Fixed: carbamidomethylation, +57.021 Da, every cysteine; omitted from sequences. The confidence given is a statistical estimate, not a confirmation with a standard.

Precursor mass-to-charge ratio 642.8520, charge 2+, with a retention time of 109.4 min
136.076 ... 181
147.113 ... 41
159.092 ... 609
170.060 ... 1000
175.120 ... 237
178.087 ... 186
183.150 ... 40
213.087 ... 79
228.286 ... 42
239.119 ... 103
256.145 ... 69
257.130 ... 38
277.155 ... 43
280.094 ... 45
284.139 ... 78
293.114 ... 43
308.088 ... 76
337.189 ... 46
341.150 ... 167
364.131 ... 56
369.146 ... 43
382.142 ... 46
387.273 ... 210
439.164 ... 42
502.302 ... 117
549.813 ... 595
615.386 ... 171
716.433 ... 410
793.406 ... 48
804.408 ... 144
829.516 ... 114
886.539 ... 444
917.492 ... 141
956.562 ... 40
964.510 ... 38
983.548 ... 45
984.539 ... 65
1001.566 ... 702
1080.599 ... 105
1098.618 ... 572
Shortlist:
1. WPN[Deamidated]GLTLDLVR (0.99)
Modifications: deamidation on N3
Chemical formula: C59H93N15O17
Theoretical neutral mass: 1283.6874 Da
Cleavages seen: 9 of 10
Precursor neutral mass: 1283.689 Da
Order not shown by the fragments: L9-V10
Labelled peaks: 159.092 [imm W], 175.120 [y1], 213.087 [int(PN[Deamidated])], 256.145 [a2], 284.139 [b2], 382.142 [b3-NH3], 387.273 [y3], 439.164 [b4-NH3], 502.302 [y4], 549.813 [y10++], 615.386 [y5], 716.433 [y6], 829.516 [y7], 886.539 [y8], 983.548 [y9-H2O], 984.539 [y9-NH3], 1001.566 [y9], 1080.599 [y10-H2O], 1098.618 [y10]

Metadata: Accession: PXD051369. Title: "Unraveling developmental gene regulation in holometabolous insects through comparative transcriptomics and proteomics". Species of origin: Bombyx mori. Sample details: material: whole animal; time: pupa, day 3 post-pupation; stage: pupa. The proteins had been digested by trypsin. MS2 spectra: HCD, acquired on Orbitrap Exploris 480.